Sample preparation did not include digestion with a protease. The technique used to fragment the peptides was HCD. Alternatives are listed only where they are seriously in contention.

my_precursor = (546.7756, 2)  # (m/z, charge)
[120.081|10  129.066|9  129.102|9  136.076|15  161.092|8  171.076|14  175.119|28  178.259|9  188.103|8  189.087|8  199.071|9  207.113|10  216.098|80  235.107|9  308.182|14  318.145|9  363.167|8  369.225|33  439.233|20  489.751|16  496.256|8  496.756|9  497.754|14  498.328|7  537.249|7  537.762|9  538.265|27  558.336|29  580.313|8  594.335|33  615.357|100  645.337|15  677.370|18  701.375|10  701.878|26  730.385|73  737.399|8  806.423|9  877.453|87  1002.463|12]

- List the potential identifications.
  TNFDGPSAKR, 0.99

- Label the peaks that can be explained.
  y6 615.357 | y8 877.453 | b2 216.098 | y7 730.385 | y5 558.336 | y1 175.119 | parent-NH3(2+) 538.265 | y8(2+) 439.233 | y6(2+) 308.182 | imm F 120.081 | b2-NH3 199.071 | y9(2+) 13C 496.756 | b3 363.167 | y9(2+) 496.256 | a2 188.103